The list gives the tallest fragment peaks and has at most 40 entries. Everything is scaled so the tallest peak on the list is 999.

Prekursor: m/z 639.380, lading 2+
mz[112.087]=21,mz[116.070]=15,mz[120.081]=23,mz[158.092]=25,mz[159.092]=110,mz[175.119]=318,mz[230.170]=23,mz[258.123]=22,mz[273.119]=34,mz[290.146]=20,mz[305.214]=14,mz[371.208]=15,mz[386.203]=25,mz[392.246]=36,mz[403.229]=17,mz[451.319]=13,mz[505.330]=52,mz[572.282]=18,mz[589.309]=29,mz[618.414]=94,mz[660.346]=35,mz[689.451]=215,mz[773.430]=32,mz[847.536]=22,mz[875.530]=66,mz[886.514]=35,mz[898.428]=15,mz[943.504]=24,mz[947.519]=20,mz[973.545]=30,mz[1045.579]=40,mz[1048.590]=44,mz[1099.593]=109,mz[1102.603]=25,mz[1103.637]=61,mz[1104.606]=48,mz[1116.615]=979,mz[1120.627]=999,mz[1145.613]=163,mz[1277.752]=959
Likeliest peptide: [TMTpro]-SLLAWLDR, probability 0.99
Modified residues: a TMTpro tag on the N-terminus
Chemical formula: C53[13C]7H97N13[15N]2O15
Theoretical neutral mass: 1276.7464 Da
Cleavages seen: 7 of 7
Protein match: Connector enhancer of kinase suppressor of ras 2 (Cnksr2, Q9Z1T4)
Location: 137-144
Neutral mass: 1276.745 Da
Stretches of unproven order: none
Annotated peaks: 112.087 = immonium R-NH3; 158.092 = y(1)-NH3; 159.092 = immonium W; 175.119 = y(1); 273.119 = y(2)-NH3; 290.146 = y(2); 305.214 = whole tag; 371.208 = internal LAW; 386.203 = y(3)-NH3; 392.246 = b(1); 403.229 = y(3); 505.330 = b(2); 572.282 = y(4)-NH3; 589.309 = y(4); 618.414 = b(3); 660.346 = y(5); 689.451 = b(4); 773.430 = y(6); 847.536 = a(5); 875.530 = b(5); 886.514 = y(7); 1103.637 = b(7); 1277.752 = precursor

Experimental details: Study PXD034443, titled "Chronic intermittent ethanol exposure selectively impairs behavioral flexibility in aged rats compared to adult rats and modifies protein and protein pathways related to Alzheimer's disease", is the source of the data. This one is from Rattus norvegicus. Sample conditions: material: hippocampus; time: aged (70 weeks old at start); tmt mix: ethanol gavage and water gavage rats; fraction: 18. Enzyme used for proteolysis: trypsin. The spectra were recorded on Q Exactive HF.